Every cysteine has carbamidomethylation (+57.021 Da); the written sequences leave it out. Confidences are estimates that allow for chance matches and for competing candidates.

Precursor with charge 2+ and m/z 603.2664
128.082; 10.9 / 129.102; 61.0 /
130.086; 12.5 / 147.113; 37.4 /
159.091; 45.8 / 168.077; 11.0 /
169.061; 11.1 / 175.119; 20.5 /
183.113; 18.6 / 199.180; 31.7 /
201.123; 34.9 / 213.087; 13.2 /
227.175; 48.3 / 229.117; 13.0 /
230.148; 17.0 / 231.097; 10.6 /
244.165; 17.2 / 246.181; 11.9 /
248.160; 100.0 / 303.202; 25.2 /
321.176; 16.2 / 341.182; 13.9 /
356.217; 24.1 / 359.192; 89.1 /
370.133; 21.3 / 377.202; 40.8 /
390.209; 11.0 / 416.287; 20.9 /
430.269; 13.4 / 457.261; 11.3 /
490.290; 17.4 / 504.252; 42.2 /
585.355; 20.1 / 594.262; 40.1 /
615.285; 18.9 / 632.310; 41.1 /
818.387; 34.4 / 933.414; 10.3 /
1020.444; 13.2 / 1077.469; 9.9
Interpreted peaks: 175.119 y1, 390.209 y3, 504.252 y4, 632.310 y5, 818.387 y6, 933.414 y7, 1020.444 y8, 1077.469 y9, 615.285 y5-17, 168.077 b2-18, 169.061 b2-17, 370.133 b4-18, 594.262 precursor-18(2+), 159.091 immonium W
Peptide candidates:
* QGSDWQNNTR (high, 99%)
PTMs: none
Elemental formula: C48H72N18O19
Calculated mass: 1204.5221 Da
Explained intensity: 31%
Bonds covered: 8 of 9
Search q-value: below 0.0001
Neutral mass: 1204.518 Da
Residues whose order the peaks leave open: N8-T9

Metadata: Digest: trypsin. The fragmentation method was HCD, and the measurements were made on Q Exactive.